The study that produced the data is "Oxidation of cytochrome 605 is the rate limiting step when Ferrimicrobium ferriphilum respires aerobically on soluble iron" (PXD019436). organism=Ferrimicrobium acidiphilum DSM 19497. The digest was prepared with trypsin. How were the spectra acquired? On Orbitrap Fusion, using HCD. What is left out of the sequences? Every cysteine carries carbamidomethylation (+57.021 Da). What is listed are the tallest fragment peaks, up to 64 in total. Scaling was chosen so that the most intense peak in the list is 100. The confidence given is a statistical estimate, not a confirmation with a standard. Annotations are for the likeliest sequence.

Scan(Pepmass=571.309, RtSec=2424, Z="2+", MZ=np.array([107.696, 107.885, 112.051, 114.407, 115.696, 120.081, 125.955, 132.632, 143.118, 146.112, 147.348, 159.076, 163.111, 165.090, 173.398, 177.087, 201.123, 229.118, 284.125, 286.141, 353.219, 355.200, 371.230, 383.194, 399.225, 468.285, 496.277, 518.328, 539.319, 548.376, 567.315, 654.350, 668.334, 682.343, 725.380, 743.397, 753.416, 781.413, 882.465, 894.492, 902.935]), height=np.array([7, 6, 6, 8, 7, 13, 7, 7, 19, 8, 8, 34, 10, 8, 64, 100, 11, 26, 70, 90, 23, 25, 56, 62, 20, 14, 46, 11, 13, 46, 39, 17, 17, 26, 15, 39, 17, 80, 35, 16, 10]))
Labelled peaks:
- y2+, 177.087
- y8+, 743.397
- b2+, 229.118
- b3+, 286.141
- b4+, 399.225
- b5+, 496.277
- b6+, 567.315
- b7+, 682.343
- b8+, 781.413
- b9+, 894.492
- y2-H2O+, 159.076
- y8-H2O+, 725.380
- a2+, 201.123
- a4+, 371.230
- a5+, 468.285
- a6+, 539.319
- a7+, 654.350
- a8+, 753.416
- internal-PAD, 284.125
- internal-DGIP, 383.194
Peptide call: IDGIPADVLASA
P(correct): 0.99
Alternative assignments: nothing close
Mods: none; Molecular formula: C50H84N12O18; Calculated monoisotopic mass: 1140.6027 Da; Share of listed intensity explained: 70%; Cleavages seen: 9 of 11; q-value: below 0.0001; Source protein: Polyribonucleotide nucleotidyltransferase (pnp, A0A0D8FYI0); Position in protein: 532-543; Protein's organism: Ferrimicrobium acidiphilum; Measured neutral mass: 1140.603 Da; Cleavage: one end was not made by the enzyme